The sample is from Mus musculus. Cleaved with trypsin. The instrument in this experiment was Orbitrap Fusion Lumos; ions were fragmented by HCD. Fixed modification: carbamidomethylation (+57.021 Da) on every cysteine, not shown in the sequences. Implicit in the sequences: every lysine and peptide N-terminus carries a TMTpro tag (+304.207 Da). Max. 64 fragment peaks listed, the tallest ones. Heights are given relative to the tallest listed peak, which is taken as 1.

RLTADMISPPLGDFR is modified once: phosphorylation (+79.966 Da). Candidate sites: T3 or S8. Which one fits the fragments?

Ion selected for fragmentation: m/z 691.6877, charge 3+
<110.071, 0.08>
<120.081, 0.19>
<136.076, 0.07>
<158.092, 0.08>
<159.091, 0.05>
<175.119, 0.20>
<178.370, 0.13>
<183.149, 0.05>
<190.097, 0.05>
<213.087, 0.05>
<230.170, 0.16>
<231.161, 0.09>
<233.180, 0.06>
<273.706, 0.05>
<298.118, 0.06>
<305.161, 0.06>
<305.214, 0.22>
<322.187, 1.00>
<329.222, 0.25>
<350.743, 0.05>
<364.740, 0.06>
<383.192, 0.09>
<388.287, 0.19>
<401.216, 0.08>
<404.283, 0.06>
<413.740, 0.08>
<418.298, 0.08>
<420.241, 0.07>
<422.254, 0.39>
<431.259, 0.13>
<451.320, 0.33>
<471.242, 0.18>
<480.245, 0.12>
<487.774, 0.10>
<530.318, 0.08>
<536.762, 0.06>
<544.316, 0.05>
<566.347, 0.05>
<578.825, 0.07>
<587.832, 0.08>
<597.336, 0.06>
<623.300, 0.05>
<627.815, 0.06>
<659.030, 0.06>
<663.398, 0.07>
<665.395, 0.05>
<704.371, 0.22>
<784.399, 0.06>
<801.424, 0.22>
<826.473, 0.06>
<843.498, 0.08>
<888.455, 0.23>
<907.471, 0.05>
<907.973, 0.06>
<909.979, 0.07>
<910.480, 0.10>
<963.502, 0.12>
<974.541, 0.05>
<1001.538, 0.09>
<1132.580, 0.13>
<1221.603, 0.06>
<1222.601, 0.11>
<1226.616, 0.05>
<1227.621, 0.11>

The residue carrying it is T3: RLT[+79.9663]ADMISPPLGDFR. What is seen for b5^2+ at 471.242, y8 at 888.455 and y10 at 1132.580 fits T3 and does not fit S8.

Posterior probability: 99%
Peak identities: 322.187 [y2], 422.254 [b5-H3PO4^2+], 329.222 [b3-H3PO4^2+], 888.455 [y8], 305.214 [tag ion], 704.371 [y6], 801.424 [y7], 175.119 [y1], 120.081 [Imm-F], 471.242 [b5^2+], 1132.580 [y10], 480.245 [internal PPLGD], 487.774 [b6-H3PO4^2+], 231.161 [b1^2+], 383.192 [internal PLGD], 1001.538 [y9], 843.498 [b5-H3PO4], 587.832 [b8-H3PO4^2+], 158.092 [y1-NH3], 401.216 [y7^2+], 305.161 [y2-NH3], 784.399 [y7-NH3], 659.030 [prec-H3PO4^3+], 627.815 [b8-H2O^2+], 536.762 [b6^2+], 364.740 [b4-H3PO4^2+], 544.316 [b7-H3PO4^2+], 974.541 [b6-H3PO4]